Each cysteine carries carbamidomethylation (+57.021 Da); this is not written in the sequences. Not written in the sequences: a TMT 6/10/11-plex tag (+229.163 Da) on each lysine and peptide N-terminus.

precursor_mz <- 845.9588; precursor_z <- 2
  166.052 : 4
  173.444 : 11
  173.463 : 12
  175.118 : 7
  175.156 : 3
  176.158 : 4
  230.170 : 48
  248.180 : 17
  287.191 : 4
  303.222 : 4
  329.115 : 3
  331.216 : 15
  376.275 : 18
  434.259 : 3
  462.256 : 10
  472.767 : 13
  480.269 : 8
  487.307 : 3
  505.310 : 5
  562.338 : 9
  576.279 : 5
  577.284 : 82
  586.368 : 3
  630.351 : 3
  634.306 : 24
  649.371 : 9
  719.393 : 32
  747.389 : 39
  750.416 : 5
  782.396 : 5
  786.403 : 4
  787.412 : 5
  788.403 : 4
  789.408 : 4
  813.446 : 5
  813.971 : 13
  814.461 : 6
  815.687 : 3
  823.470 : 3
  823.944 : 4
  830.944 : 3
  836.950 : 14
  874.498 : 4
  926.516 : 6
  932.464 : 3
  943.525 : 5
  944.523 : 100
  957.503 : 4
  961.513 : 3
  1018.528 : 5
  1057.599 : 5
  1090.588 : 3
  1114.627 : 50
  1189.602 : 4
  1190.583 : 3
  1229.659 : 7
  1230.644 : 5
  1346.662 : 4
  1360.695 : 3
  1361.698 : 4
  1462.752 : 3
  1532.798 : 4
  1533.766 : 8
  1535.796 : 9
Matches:
1) TMN(deam)GLPPTSGEK, firm, 99%
Molecular formula: C67[13C]8H125N15[15N]2O24S | Calculated mass: 1689.9013 Da | Mass error: +1.0 ppm | Matched intensity: 70% | Bond coverage: 9 of 11 | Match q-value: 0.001 | Residues the ladder does not order: G10-E11
Interpreted peaks:
  166.052 : 4 [?]
  173.444 : 11 [?]
  173.463 : 12 [?]
  175.118 : 7 [?]
  175.156 : 3 [?]
  176.158 : 4 [?]
  230.170 : 48 [tag ion]
  248.180 : 17 [?]
  287.191 : 4 [?]
  303.222 : 4 [a1]
  329.115 : 3 [?]
  331.216 : 15 [b1]
  376.275 : 18 [y1]
  434.259 : 3 [a2]
  462.256 : 10 [b2]
  472.767 : 13 [y7^2]
  480.269 : 8 [?]
  487.307 : 3 [y2-H2O]
  505.310 : 5 [?]
  562.338 : 9 [y3]
  576.279 : 5 [?]
  577.284 : 82 [b3]
  586.368 : 3 [?]
  630.351 : 3 [?]
  634.306 : 24 [b4]
  649.371 : 9 [y4]
  719.393 : 32 [a5]
  747.389 : 39 [b5]
  750.416 : 5 [y5]
  782.396 : 5 [?]
  786.403 : 4 [?]
  787.412 : 5 [?]
  788.403 : 4 [?]
  789.408 : 4 [?]
  813.446 : 5 [?]
  813.971 : 13 [?]
  814.461 : 6 [?]
  815.687 : 3 [?]
  823.470 : 3 [?]
  823.944 : 4 [?]
  830.944 : 3 [?]
  836.950 : 14 [precursor-H2O^2]
  874.498 : 4 [?]
  926.516 : 6 [y7-H2O]
  932.464 : 3 [?]
  943.525 : 5 [?]
  944.523 : 100 [y7]
  957.503 : 4 [?]
  961.513 : 3 [?]
  1018.528 : 5 [?]
  1057.599 : 5 [y8]
  1090.588 : 3 [?]
  1114.627 : 50 [y9]
  1189.602 : 4 [?]
  1190.583 : 3 [?]
  1229.659 : 7 [y10]
  1230.644 : 5 [?]
  1346.662 : 4 [?]
  1360.695 : 3 [y11]
  1361.698 : 4 [y11+i]
  1462.752 : 3 [?]
  1532.798 : 4 [?]
  1533.766 : 8 [?]
  1535.796 : 9 [?]

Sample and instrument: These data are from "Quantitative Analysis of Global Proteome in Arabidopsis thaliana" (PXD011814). Sample origin: Arabidopsis thaliana. Enzyme: trypsin. Fragmentation by HCD; spectra measured on Q Exactive.